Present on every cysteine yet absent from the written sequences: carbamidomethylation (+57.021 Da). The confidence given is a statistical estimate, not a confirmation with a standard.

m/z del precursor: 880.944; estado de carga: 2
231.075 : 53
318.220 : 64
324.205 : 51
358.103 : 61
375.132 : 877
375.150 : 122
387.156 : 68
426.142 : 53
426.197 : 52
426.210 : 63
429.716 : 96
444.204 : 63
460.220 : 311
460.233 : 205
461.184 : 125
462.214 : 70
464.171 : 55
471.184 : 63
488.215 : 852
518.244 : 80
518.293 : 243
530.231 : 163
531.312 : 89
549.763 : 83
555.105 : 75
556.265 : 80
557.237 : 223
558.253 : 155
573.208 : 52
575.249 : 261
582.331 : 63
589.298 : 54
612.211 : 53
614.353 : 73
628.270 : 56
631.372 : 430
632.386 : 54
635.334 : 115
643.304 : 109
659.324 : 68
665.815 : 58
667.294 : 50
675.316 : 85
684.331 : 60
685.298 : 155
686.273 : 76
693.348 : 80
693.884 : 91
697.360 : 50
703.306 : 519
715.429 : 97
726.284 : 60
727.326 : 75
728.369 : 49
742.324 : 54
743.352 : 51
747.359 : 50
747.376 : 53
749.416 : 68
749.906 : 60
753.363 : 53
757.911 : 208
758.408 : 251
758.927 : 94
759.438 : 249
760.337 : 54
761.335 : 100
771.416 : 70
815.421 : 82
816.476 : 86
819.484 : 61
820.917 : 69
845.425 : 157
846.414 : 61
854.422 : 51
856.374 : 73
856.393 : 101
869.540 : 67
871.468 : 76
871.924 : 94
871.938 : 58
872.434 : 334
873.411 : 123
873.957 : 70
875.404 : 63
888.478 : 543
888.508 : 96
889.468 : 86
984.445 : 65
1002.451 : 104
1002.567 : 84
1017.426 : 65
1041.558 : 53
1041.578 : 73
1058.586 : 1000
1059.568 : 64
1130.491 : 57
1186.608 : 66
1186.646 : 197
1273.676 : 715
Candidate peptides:
1. MDQISQGIEQLSNAVK, near certain, 99%
Modifications: none
Molecular formula: C73H125N21O27S
Cleavages seen: 11 of 15
Protein: Family 17 glucosidase (DAPK24_045580, A0AAV5R9C2)
Position in protein: 177-192
Precursor neutral mass: 1759.873 Da
Peptide ends: one end was not made by the enzyme
Order not shown by the fragments: S12-K16
Assigned peaks: 358.103: b3-NH3, 375.132: b3, 460.220: a4, 471.184: b4-NH3, 488.215: b4, 518.293: y5, 557.237: b5-H2O, 575.249: b5, 614.353: y6-NH3, 631.372: y6, 675.316: a6, 685.298: b6-H2O, 686.273: b6-NH3, 693.884: y13++, 703.306: b6, 742.324: b7-H2O, 757.911: y14++, 758.408: y14++ iso1, 759.438: y7, 760.337: b7, 815.421: y15++, 856.393: b8-NH3, 871.938: precursor-H2O++, 872.434: precursor-NH3++, 873.411: b8, 888.478: y8, 984.445: b9-H2O, 1002.451: b9, 1041.558: y10-NH3, 1058.586: y10, 1186.646: y11, 1273.676: y12

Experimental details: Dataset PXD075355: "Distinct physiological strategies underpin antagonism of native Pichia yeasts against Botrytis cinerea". Species in the dataset: Pichia kudriavzevii and Pichia kluyveri. Sample conditions: material: cells from culture; treatment: mono-culture. The proteins were cleaved with trypsin. The mass spectrometer was timsTOF Pro.